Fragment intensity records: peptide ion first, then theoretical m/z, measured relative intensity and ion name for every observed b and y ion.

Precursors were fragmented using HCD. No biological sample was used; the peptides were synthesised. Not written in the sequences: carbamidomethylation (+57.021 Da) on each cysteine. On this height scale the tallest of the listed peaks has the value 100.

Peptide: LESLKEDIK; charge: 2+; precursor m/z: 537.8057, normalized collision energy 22
147.113 9 "y1" / 243.134 15 "b2" / 260.197 100 "y2" / 330.166 3 "b3" / 375.224 2 "y3" / 416.742 18 "y7²⁺" / 443.250 1 "b4" / 481.264 7 "y8²⁺" /
504.266 2 "y4" / 571.345 1 "b5" / 632.361 3 "y5" / 745.445 1 "y6" / 815.415 54 "b7" / 832.477 13 "y7" / 928.499 5 "b8" / 961.520 1 "y8"

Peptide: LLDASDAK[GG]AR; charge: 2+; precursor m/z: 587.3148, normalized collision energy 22
175.119 4 "y1" / 227.175 32 "b2" / 246.156 6 "y2" / 342.202 22 "b3" / 381.199 1 "y6²⁺" / 413.239 11 "b4" / 416.717 1 "y7²⁺" / 474.231 36 "y8²⁺" /
488.294 8 "y3" / 500.271 4 "b5" / 530.773 21 "y9²⁺" / 559.331 13 "y4" / 615.298 2 "b6" / 674.358 19 "y5" / 686.336 3 "b7" / 761.390 40 "y6" /
832.427 23 "y7" / 928.473 7 "b8" / 947.454 100 "y8" / 999.511 3 "b9" / 1060.538 6 "y9"

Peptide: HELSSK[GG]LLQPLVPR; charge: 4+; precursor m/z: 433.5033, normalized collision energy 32
175.119 23 "y1" / 267.109 20 "b2" / 272.172 57 "y2" / 291.192 32 "y5²⁺" / 371.240 60 "y3" / 380.193 10 "b3" / 398.701 6 "b6²⁺" / 455.243 15 "b7²⁺" /
467.225 8 "b4" / 484.324 33 "y4" / 511.785 12 "b8²⁺" / 554.257 8 "b5" / 575.814 9 "b9²⁺" / 581.377 100 "y5" / 624.341 2 "b10²⁺" / 796.395 11 "b6" /
909.479 11 "b7" / 1022.563 2 "b8"

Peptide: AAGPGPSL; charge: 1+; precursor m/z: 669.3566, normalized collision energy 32
200.103 3 "b3" / 219.134 5 "y2" / 316.187 66 "y3" / 354.177 14 "b5" / 373.208 18 "y4" / 470.261 100 "y5" / 527.282 82 "y6" / 538.262 6 "b7" /
598.320 6 "y7"